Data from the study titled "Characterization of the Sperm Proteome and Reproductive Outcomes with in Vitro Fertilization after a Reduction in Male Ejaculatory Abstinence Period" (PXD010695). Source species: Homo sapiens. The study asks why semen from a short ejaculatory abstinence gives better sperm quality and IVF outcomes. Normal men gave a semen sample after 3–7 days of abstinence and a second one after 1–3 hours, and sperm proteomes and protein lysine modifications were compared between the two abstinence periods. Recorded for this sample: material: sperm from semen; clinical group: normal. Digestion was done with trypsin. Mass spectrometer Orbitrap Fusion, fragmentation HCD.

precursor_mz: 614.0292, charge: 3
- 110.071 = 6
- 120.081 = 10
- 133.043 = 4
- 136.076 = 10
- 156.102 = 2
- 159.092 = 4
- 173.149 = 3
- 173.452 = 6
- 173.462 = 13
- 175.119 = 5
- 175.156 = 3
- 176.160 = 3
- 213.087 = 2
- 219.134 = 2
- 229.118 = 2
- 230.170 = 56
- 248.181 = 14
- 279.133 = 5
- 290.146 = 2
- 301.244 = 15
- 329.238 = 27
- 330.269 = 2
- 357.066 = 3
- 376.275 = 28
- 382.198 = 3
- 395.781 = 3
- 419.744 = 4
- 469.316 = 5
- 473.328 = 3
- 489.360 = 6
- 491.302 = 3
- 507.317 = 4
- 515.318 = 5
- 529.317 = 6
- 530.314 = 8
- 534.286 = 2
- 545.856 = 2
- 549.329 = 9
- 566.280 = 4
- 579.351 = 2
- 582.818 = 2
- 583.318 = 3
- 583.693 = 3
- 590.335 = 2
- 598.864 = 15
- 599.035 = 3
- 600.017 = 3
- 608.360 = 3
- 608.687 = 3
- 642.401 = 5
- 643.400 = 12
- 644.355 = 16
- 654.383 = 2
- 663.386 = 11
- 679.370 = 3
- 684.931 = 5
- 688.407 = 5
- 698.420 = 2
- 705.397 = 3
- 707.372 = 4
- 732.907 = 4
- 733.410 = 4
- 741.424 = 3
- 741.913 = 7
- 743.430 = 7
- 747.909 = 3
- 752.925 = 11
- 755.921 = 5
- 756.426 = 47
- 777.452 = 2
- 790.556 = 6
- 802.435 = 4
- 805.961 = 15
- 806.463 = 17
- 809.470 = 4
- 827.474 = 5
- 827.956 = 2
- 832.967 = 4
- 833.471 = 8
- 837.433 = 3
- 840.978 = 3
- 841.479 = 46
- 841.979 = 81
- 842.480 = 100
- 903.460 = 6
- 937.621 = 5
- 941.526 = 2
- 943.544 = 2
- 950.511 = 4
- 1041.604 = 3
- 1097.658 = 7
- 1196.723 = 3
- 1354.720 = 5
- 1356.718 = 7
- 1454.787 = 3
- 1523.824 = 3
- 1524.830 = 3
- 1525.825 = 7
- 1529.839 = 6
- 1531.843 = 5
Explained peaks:
mz,ion
230.170,whole tag
756.426,y8 2+
376.275,y1
329.238,b1
644.355,b3
301.244,a1
598.864,y6 2+
663.386,y7 2+
120.081,Imm-F
549.329,y5 2+
1097.658,y5
743.430,b4
790.556,y3
903.460,b5
937.621,y4
515.318,b2
469.316,y4 2+
159.092,Imm-W
733.410,b8 2+ isotope
732.907,b8 2+
133.043,Imm-C(cam)
608.360,precursor-NH3 3+
747.909,y8-NH3 2+
395.781,y3 2+
1196.723,y6
654.383,y7-H2O 2+
Matches:
- (tmt)-VWEVC(cam)FGK(tmt)K(tmt)	0.99
Mods: a TMT 6/10/11-plex tag on the N-terminus, carbamidomethylation on C5, a TMT 6/10/11-plex tag on K8 and a TMT 6/10/11-plex tag on K9
Error: -1.5 ppm
Explained intensity: 35%
Cleavages seen: 7 of 8
Organism: Homo sapiens